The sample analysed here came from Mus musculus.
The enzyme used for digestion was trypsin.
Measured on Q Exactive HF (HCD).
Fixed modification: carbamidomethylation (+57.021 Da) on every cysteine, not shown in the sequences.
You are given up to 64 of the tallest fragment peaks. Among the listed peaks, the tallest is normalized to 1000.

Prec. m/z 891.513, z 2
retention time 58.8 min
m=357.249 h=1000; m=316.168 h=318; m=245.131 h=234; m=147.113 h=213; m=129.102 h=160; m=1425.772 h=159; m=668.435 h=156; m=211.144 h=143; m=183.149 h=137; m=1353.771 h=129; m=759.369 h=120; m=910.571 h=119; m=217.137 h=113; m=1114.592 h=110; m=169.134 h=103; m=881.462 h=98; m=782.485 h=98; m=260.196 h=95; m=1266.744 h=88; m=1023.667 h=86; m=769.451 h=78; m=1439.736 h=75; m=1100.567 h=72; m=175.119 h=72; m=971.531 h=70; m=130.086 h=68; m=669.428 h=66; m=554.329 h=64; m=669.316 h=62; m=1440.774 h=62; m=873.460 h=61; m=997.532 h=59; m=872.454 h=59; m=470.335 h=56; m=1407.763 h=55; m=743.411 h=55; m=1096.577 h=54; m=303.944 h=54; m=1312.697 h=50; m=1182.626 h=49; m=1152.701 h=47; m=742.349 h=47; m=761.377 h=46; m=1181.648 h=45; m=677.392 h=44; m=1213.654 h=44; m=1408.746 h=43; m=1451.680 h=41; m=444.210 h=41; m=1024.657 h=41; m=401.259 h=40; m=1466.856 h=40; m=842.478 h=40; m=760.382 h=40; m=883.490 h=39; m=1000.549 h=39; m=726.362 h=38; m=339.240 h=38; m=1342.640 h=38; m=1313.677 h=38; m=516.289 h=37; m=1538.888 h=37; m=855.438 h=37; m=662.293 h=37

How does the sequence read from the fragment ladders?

Charge 2+ and m/z 891.513 put the neutral mass of the precursor at 1781.011 Da.

y series, reading in from the C-terminus, initial value water plus a proton (19.018):
y1 147.113: +128.095 = K
y2 260.196: +113.083 = L/I
y3 357.249: +97.053 = P
y4 470.335: +113.086 = L/I
y6 668.435: +198.100 = a gap (could be P + T, in either order)
y7 782.485: +114.050 = N
y8 910.571: +128.086 = K
y9 1023.667: +113.096 = L/I
y10 1152.701: +129.034 = E
y11 1266.744: +114.043 = N
y12 1353.771: +87.027 = S
y13 1466.856: +113.085 = L/I
From the last y ion up to MH+: 315.16 = a gap that this step does not resolve

b fragments, read from the N-terminus, starting with one proton (1.007):
b2 245.131: +244.124 = a gap (could be F + P, or L/I + M, in either order)
b3 316.168: +71.037 = A
b5 516.289: +200.121 = a gap (could be L/I + S, or T + V, in either order)
b7 759.369: +243.080 = a gap (could be D + Q, or E + N, in either order)
b8 872.454: +113.085 = L/I
b9 1000.549: +128.095 = K
b10 1114.592: +114.043 = N
b12 1312.697: +198.105 = a gap (could be P + T, in either order)
b13 1425.772: +113.075 = L/I
Last b ion to whole peptide (MH+, less water): 338.24 = a gap that this step does not resolve

These steps get as far as <244.124>ALSNELKN<198.105>LPLK, leaving the gaps open. Mass does not tell L from I, so L stands for either.

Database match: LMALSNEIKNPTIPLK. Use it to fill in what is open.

- LM: calculated 244.125, observed 244.124
- PT: calculated 198.100, observed 198.105
The whole peptide comes to 1781.012 Da, against 1781.011 measured.

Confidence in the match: very strong
Ions assigned: y1-H2O (129.102), y1-NH3 (130.086), y1 (147.113), int. IP-CO (183.149), int. IP (211.144), a2 (217.137), b2 (245.131), y2 (260.196), b3 (316.168), y3-H2O (339.240), y3 (357.249), int. LSNE (444.210), y4 (470.335), b5 (516.289), y6 (668.435), y12++ (677.392), b7-NH3 (742.349), b7 (759.369), y14++ (769.451), y7 (782.485), b8-NH3 (855.438), b8 (872.454), b8 iso1 (873.460), y8 (910.571), b9 (1000.549), y9 (1023.667), b10-H2O (1096.577), b10 (1114.592), y10 (1152.701), y11 (1266.744), b12 (1312.697), y12 (1353.771), b13-H2O (1407.763), b13-NH3 (1408.746), b13 (1425.772), y13 (1466.856)